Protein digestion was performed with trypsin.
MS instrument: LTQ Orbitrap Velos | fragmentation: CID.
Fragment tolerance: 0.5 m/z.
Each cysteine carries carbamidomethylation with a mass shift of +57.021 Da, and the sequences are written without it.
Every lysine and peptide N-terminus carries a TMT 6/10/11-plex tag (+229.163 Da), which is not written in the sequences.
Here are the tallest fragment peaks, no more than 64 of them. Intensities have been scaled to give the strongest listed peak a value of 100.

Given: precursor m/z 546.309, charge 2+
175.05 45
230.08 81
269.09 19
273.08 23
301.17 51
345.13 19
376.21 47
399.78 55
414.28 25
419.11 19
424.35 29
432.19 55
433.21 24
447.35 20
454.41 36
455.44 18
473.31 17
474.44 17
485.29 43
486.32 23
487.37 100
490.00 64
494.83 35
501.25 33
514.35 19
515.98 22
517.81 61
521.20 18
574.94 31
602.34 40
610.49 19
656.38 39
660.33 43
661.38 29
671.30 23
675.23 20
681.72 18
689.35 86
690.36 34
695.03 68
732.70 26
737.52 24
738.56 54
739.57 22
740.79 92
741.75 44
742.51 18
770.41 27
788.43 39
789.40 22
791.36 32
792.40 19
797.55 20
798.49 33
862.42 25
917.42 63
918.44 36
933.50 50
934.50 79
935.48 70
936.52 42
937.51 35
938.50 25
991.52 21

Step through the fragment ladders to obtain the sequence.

For precursor m/z 546.309 and charge 2+: neutral mass 1090.603 Da.

y series from the C-terminal end, starting value H2O + H+ (19.018):
y1 175.05: +156.03 = R
y(n) 660.33: +485.28 = a gap that could be K(+229.16) + Q
y(n) 791.36: +131.03 = M
Difference between MH+ and the last y ion: 300.25 = A with the terminal +229.16

The b-ion series, read from the N-terminus, with a start of 1.007 (one proton):
b1 301.17: +300.16 = A with the terminal +229.16
b2 432.19: +131.02 = M
b4 602.34: +170.15 = a gap that could be A + V, or G + L/I
b5 689.35: +87.01 = S
b6 788.43: +99.08 = V
b7 917.42: +128.99 = E
Beyond the last b ion, up to the whole peptide (MH+, less water): 156.18 = R

Together the steps give AM[170.15 Da]SVER, with each open stretch written as its mass.

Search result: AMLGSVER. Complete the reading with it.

LG accounts for the 170.15 gap (calc. 170.106).
Calculated mass 1090.601 Da; observed 1090.603 Da.

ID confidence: 98%
Assignments: [(175.05, "y1"), (273.08, "a1"), (301.17, "b1"), (414.28, "b2-H2O"), (432.19, "b2"), (602.34, "b4"), (660.33, "y6"), (671.30, "b5-H2O"), (689.35, "b5"), (690.36, "b5 isotope"), (770.41, "b6-H2O"), (788.43, "b6"), (789.40, "b6 isotope"), (791.36, "y7"), (792.40, "y7 isotope"), (917.42, "b7"), (918.44, "b7 isotope")]